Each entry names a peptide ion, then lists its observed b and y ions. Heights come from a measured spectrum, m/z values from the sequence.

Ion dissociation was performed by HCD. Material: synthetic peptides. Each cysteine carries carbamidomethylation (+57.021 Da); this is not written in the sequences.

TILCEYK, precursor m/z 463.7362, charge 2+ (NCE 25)
147.113 → 1 "y(1)"
215.139 → 24 "b(2)"
310.176 → 6 "y(2)"
328.223 → 1 "b(3)"
356.670 → 4 "y(5)^2+"
413.212 → 2 "y(6)^2+"
439.219 → 2 "y(3)"
599.249 → 14 "y(4)"
712.333 → 100 "y(5)"
825.417 → 4 "y(6)"

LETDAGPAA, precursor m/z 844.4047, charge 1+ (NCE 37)
161.092 → 9 "y(2)"
243.134 → 42 "b(2)"
258.145 → 100 "y(3)"
315.166 → 32 "y(4)"
344.182 → 6 "b(3)"
386.203 → 4 "y(5)"
459.209 → 5 "b(4)"
587.267 → 2 "b(6)"
684.320 → 1 "b(7)"

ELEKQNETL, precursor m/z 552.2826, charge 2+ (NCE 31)
132.102 → 70 "y(1)"
233.150 → 100 "y(2)"
243.134 → 34 "b(2)"
732.389 → 14 "y(6)"
861.431 → 45 "y(7)"
871.416 → 39 "b(7)"
972.463 → 17 "b(8)"

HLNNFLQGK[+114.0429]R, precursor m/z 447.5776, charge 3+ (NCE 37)
175.119 → 32 "y(1)"
209.132 → 1 "y(2)^2+"
251.150 → 63 "b(2)"
365.193 → 19 "b(3)"
417.257 → 10 "y(2)"
474.278 → 51 "y(3)"
479.236 → 100 "b(4)"
602.337 → 74 "y(4)"
626.305 → 34 "b(5)"
715.421 → 17 "y(5)"
739.389 → 2 "b(6)"
976.532 → 2 "y(7)"